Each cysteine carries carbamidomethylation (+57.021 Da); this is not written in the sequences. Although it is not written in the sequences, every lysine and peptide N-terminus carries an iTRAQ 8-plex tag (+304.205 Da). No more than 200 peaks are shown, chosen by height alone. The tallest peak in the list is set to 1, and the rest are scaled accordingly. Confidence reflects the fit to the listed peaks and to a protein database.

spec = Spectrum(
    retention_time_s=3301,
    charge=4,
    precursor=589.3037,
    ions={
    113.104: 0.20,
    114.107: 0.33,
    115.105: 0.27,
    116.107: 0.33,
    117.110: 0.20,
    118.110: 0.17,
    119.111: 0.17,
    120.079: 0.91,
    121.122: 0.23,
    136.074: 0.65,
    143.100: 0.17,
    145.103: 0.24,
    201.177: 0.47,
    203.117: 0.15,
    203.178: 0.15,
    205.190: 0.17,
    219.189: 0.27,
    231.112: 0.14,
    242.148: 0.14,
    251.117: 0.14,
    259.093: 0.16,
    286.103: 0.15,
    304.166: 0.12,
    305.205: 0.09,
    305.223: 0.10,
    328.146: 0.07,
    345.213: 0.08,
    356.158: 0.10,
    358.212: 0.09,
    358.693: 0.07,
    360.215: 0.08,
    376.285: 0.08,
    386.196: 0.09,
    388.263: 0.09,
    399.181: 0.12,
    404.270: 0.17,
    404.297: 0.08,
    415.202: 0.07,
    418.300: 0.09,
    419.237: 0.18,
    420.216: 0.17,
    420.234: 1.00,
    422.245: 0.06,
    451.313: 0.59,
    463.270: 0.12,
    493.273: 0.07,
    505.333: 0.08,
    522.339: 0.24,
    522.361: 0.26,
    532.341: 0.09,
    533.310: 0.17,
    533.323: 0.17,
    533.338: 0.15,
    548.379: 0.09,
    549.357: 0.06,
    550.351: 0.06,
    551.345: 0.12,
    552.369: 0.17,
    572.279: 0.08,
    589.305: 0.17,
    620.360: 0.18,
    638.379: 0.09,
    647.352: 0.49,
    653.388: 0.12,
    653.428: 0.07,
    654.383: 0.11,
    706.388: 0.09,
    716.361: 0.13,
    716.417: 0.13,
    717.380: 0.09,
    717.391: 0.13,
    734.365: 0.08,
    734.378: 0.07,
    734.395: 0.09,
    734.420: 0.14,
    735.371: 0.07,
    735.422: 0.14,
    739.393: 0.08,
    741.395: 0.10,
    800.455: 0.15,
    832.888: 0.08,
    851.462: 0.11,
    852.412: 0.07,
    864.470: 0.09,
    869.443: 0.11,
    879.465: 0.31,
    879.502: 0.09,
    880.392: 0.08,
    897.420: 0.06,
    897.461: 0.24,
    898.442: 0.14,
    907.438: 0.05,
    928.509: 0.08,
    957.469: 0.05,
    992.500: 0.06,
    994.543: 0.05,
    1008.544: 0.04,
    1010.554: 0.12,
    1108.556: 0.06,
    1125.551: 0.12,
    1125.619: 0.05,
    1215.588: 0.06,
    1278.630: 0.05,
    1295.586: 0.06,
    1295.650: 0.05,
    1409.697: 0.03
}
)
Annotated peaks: 451.313 = y1 +K, 522.361 = y2 +A, 653.388 = y3 +M, 800.455 = y4 +F, 928.509 = y5 +Q, 420.234 = b1 +D, 533.323 = b2 +L, 647.352 = b3 +N, 734.395 = b4 +S, 897.461 = b5 +Y, 1010.554 = b6 +I, 1125.551 = b7 +D, 1125.619 = y7-NH3, 716.361 = b4-H2O, 717.380 = b4-NH3, 879.465 = b5-H2O, 880.392 = b5-NH3, 992.500 = b6-H2O, 1108.556 = b7-NH3, 1295.650 = b9-H2O, 1409.697 = b10-NH3, 505.333 = a2, 706.388 = a4, 589.305 = parent^4, 136.074 = imm. Y, 305.205 = cleaved tag, 113.104 = reporter ion, 114.107 = reporter ion, 115.105 = reporter ion, 116.107 = reporter ion, 117.110 = reporter ion, 118.110 = reporter ion, 119.111 = reporter ion, 121.122 = reporter ion
Sequence: DLNSYIDSTLQFMAK
ID confidence: 99%
Share of listed intensity explained: 44%
From protein: Lachrymatory-factor synthase (Ahy_B10g104784, A0A444X6F8)
Protein's organism: Arachis hypogaea
Order not shown by the fragments: S8-L10

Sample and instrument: Sample source (organism): Arachis hypogaea. iTRAQ-labelled peptides pooled, fractionated by high-pH (pH 9.8) reversed-phase HPLC on a Prominence system, fractions analysed on a TripleTOF 5600. The sample: run type: fraction series; material: shell; extract: high-pH reversed-phase peptide fraction; itraq channels: mixed treatment conditions. Digestion of the proteins employed trypsin. Note that the instrument was TripleTOF 5600.